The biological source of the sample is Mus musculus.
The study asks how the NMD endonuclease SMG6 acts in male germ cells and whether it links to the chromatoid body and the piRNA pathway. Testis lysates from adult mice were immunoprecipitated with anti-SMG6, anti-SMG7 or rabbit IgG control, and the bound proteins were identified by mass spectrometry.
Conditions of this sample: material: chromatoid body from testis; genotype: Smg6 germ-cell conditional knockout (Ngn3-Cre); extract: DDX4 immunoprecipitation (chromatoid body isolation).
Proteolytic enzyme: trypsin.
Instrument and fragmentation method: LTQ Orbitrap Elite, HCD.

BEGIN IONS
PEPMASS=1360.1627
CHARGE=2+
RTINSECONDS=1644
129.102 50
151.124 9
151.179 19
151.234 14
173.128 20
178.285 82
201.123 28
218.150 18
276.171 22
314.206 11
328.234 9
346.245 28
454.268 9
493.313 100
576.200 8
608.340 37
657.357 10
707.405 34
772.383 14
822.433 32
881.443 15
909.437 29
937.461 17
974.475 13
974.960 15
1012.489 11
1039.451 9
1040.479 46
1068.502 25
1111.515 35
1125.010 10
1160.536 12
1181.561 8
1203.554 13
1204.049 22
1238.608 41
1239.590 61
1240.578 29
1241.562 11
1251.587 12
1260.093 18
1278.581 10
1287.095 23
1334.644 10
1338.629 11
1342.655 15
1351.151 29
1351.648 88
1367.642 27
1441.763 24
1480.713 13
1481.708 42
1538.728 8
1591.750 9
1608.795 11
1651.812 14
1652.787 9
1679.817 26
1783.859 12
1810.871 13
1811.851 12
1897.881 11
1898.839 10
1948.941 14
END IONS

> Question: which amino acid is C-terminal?
K = lysine.

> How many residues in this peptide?
Residues: 25.

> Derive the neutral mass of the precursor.
The calculation (m/z − 1.00728) × 2 returns 2718.311 Da.

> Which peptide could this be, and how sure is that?
TVLSANADHMAQIEGLMDDVDFKAK, 99%

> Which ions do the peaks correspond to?
y2 = 218.150 | y3 = 346.245 | y4 = 493.313 | y5 = 608.340 | y6 = 707.405 | y7 = 822.433 | y8 = 937.461 | y9 = 1068.502 | y11 = 1238.608 | y12 = 1367.642 | y14 = 1608.795 | y15 = 1679.817 | y16 = 1810.871 | y17^2+ = 974.475 | y22^2+ = 1203.554 | y23^2+ = 1260.093 | b2 = 201.123 | b3 = 314.206 | b7 = 657.357 | b8 = 772.383 | b9 = 909.437 | b10 = 1040.479 | b11 = 1111.515 | b12 = 1239.590 | b14 = 1481.708 | b15 = 1538.728 | b16 = 1651.812 | b18 = 1897.881 | b23^2+ = 1251.587 | b24^2+ = 1287.095 | y1-H2O = 129.102 | y3-H2O = 328.234 | y14-NH3 = 1591.750 | b5-H2O = 454.268 | b13-H2O = 1334.644 | b24-NH3^2+ = 1278.581 | a2 = 173.128 | a9 = 881.443 | a10 = 1012.489 | precursor-H2O^2+ = 1351.151 | precursor-NH3^2+ = 1351.648 | int. FK = 276.171 | y22^2+ isotope = 1204.049

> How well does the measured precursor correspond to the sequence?
Theory gives m/z 1360.1569; the error is then +4.2 ppm.

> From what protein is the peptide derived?
Hypoxia up-regulated protein 1 (Hyou1, Q9JKR6), residues 318 to 342.

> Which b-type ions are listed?
b2, b3, b7, b8, b9, b10, b11, b12, b14, b15, b16, b18, b23 and b24.